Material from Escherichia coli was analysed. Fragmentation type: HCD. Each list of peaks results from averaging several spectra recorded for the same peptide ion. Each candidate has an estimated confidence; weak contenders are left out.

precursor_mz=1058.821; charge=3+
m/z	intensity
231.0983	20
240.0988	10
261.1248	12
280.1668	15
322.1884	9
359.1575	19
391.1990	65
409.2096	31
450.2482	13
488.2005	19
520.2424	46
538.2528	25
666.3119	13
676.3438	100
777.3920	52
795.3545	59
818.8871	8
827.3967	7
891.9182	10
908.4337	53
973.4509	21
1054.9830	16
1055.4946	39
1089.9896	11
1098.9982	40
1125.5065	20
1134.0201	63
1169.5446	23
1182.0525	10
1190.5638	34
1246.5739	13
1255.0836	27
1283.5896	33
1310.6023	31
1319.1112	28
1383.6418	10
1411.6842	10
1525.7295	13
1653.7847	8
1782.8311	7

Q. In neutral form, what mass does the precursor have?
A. By the relation M = (m/z − 1.00728) × 3, M is 3173.441 Da.

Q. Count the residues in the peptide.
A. It has 26 residues.

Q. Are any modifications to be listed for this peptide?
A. Yes, the peptide has cyclisation to pyroglutamate on Q1.

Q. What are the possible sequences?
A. Q(-17.03)PVTEQEIASYYEQNKNNFMTPEQFR
Confidence: 0.99

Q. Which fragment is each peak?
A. y2 (322.1884), y3 (450.2482), y5 (676.3438), y6 (777.3920), y8 (1055.4946), y9 (1169.5446), y10 (1283.5896), y11 (1411.6842), y12 (1525.7295), y13 (1653.7847), y13++ (827.3967), y14 (1782.8311), y14++ (891.9182), y15++ (973.4509), y16++ (1054.9830), y19++ (1190.5638), y20++ (1255.0836), y21++ (1319.1112), y22++ (1383.6418), b4 (409.2096), b5 (538.2528), b6 (666.3119), b7 (795.3545), b8 (908.4337), b19++ (1134.0201), y13-NH3++ (818.8871), y17-NH3++ (1089.9896), y19-NH3++ (1182.0525), y20-NH3++ (1246.5739), y21-NH3++ (1310.6023), b4-H2O (391.1990), b5-H2O (520.2424), b19-NH3++ (1125.5065), a3 (280.1668), internal-TE (231.0983), internal-TEQ (359.1575), internal-TEQE (488.2005)

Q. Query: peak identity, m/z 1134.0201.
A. The ion at m/z 1134.0201 is b19++, corresponding to the first 19 residues (QPVTEQEIASYYEQNKNNF), charge 2+.

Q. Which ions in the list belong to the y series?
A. y2, y3, y5, y6, y8, y9, y10, y11, y12, y13, y14, y15, y16, y19, y20, y21 and y22.